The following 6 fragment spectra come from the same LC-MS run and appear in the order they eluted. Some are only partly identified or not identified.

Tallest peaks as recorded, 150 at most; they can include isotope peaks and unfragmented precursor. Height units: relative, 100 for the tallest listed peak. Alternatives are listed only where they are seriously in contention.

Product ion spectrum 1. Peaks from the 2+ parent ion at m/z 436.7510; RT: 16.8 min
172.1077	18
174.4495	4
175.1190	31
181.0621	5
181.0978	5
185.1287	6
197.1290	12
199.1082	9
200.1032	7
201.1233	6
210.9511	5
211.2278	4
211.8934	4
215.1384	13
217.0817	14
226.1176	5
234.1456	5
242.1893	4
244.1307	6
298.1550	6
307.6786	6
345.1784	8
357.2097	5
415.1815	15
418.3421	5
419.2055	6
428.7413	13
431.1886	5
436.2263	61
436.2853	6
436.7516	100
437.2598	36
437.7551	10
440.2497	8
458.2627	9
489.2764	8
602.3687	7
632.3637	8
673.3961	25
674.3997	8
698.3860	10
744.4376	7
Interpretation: no reliable match

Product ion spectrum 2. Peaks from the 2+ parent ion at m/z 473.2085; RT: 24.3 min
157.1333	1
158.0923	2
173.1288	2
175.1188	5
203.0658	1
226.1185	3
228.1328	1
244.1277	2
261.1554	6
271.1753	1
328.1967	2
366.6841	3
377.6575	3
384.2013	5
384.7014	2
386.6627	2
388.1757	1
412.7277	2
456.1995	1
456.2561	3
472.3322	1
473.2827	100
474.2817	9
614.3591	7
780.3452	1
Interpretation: unknown

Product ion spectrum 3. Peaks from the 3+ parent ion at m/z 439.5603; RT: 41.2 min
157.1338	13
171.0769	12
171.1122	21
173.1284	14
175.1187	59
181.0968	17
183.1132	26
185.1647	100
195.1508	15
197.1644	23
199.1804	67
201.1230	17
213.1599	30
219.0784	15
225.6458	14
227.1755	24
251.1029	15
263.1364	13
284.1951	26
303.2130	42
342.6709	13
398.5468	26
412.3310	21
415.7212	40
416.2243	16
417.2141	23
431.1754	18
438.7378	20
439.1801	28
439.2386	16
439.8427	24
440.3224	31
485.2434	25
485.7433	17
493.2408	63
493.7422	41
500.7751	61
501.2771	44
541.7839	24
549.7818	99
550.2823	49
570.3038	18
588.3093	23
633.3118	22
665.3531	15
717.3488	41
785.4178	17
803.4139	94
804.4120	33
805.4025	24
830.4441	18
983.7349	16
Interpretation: unassigned

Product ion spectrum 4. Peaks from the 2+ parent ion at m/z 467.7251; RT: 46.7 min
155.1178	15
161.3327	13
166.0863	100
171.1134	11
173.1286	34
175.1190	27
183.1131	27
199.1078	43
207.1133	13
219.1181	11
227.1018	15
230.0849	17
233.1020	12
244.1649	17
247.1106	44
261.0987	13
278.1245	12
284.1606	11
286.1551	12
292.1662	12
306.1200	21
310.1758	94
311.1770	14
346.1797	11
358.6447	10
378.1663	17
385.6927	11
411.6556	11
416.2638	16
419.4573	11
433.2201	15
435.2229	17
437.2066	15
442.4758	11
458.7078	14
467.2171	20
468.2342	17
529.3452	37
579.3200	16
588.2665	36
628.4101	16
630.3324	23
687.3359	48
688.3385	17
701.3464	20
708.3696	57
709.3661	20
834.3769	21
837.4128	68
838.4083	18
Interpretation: none found

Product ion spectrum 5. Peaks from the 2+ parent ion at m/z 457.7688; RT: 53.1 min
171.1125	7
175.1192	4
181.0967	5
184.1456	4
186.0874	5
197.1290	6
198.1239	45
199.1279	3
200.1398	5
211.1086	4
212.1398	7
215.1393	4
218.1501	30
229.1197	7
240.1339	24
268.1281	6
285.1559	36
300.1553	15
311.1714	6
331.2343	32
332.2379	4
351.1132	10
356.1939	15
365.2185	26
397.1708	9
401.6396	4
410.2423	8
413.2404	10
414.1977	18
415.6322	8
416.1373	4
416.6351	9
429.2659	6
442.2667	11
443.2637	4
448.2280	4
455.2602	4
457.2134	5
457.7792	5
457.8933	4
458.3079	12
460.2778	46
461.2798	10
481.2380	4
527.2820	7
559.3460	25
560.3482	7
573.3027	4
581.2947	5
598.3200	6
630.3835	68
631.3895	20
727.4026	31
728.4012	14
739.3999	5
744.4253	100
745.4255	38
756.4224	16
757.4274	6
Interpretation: IGENIQIK - outside chance, 30%
Peak identities: b2 = 171.1125 | b3 = 300.1553 | int(NIQ) = 356.1939 | b4-17 = 397.1708 | b4 = 414.1977 | b5 = 527.2820 | y6-17 = 727.4026 | y6-17 isotope = 728.4012 | y6 = 744.4253 | y6 isotope = 745.4255

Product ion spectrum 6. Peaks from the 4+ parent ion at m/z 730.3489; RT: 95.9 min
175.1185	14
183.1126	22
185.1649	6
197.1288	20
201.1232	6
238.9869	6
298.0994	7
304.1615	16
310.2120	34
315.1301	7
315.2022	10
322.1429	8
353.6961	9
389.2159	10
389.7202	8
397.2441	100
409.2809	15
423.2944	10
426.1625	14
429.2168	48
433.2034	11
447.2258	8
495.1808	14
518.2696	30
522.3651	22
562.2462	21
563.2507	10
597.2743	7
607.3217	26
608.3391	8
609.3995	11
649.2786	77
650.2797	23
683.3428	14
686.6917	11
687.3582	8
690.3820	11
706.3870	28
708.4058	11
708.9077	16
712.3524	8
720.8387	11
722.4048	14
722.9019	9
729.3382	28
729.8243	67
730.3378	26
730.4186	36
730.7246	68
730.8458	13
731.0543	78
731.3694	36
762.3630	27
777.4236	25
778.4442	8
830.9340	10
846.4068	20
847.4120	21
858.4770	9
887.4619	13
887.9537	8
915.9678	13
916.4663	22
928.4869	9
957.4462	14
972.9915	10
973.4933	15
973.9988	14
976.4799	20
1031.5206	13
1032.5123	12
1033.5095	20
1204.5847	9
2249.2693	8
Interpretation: no peptide assigned

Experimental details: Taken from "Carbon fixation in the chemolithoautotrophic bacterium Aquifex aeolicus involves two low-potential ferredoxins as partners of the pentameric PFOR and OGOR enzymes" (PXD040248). The sample material stems from Aquifex aeolicus. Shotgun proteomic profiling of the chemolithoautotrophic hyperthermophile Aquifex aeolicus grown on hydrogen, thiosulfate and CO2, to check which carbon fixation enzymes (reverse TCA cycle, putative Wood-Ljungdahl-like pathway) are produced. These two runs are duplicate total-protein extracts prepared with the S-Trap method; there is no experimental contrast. The sample: strain: VF5; material: cells; medium: SME mineral medium with H2/CO2 and thiosulfate; time: late exponential phase; extract: soluble fraction. Proteins were cut into peptides with trypsin. For these measurements the instrument was Q Exactive and fragmentation was done by HCD.